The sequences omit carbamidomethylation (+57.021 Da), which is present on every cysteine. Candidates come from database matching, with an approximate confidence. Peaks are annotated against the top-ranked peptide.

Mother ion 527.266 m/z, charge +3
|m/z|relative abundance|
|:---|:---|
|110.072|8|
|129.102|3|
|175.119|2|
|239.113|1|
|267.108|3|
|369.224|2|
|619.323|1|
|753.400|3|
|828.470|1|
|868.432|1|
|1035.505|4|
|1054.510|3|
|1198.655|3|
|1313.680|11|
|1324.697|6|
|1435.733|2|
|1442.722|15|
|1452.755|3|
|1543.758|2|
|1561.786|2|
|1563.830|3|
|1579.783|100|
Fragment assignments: 1579.783: parent; 1442.722: y(12); 1313.680: y(11); 110.072: imm H; 1198.655: y(10); 267.108: b(2); 175.119: y(1); 828.470: y(7); 239.113: a(2)
Peptide matches:
1. HEDQLEVTREPAR (90%)
From protein: Ankyrin repeat and LEM domain-containing protein 2 (ANKLE2, Q86XL3) | Location: 810-822 | Organism: Homo sapiens

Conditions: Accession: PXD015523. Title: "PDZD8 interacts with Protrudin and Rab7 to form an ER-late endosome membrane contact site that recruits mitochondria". In terms of species, the sample is from Homo sapiens. Conditions of this sample: strain: HCT116; material: cells; treatment: DSP crosslinking; extract: immunoprecipitation, on-bead tryptic digest. Enzyme used for proteolysis: trypsin. Data were collected on Q Exactive Plus. Fragment peaks have been charge-reduced to 1+ wherever their charge could be determined.